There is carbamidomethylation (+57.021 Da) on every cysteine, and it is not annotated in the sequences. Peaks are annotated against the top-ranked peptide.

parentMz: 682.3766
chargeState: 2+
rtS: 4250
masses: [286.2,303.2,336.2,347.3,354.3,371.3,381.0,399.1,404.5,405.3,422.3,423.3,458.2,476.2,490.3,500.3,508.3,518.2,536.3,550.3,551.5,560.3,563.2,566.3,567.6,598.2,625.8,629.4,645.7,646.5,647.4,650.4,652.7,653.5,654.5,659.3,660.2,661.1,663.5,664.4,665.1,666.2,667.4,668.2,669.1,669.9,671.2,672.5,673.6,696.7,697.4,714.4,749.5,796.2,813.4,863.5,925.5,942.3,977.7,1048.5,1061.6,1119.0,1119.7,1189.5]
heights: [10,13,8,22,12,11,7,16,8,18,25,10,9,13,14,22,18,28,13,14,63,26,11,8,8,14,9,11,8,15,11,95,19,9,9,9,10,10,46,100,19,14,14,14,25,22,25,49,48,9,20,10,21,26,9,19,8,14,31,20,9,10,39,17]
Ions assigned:
- 422.3: y3
- 551.5: y4
- 650.4: y5
- 749.5: y6
- 863.5: y7
- 977.7: y8
- 1048.5: y9
- 1119.7: y10
- 560.3: y10^2+
- 625.8: y11^2+
- 714.4: b7
- 813.4: b8
- 404.5: y3-H2O
- 405.3: y3-NH3
- 697.4: b7-NH3
- 925.5: b9-NH3
Interpretation: IMAANNVVELQR(+6) [0.99]
PTMs: a heavy SILAC label on R12
Elemental formula: C51[13C]6H100N18O18S
Calculated monoisotopic mass: 1362.7385 Da
Precursor error: +0.1 ppm
Bond coverage: 9 of 11
Precursor neutral mass: 1362.739 Da

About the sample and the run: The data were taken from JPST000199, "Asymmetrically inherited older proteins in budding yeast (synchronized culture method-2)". The sample material stems from Saccharomyces cerevisiae. Experimental condition: run type: fraction series; material: daughter cells; time: one synchronized cell cycle from virgin G1 cells; fraction: 11. The digestion used trypsin. Instrument: LTQ Orbitrap. The fragment scans are low resolution (about ±0.5 m/z).